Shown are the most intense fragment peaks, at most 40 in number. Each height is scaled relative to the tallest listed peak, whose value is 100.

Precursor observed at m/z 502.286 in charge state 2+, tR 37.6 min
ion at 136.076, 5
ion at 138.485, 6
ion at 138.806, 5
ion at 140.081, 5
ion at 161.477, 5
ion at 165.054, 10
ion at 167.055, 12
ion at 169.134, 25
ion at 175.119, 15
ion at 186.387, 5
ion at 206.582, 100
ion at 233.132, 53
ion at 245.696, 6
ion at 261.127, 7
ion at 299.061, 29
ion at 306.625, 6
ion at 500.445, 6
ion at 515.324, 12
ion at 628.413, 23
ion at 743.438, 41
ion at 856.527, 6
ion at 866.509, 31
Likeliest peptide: M[+15.9949]LDINLIR
How sure: very high
Molecular formula: C43H78N12O13S
Cleavages seen: 5 of 7
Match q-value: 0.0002
From protein: Serine--tRNA ligase (serS, Q8U1K2)
Protein positions: 1-8
Protein's organism: Pyrococcus furiosus
Precursor neutral mass: 1002.557 Da
Residues the ladder does not order: N5-I7
Interpreted peaks:
| m/z | ion |
|---|---|
| 233.132 | a(2) |
| 743.438 | y(6) |
| 628.413 | y(5) |
| 175.119 | y(1) |
| 515.324 | y(4) |
| 261.127 | b(2) |
| 856.527 | y(7) |

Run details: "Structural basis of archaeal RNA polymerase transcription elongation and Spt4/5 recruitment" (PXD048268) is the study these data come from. The material is from Pyrococcus furiosus. The peptides result from digestion with trypsin. Acquisition instrument: Q Exactive HF.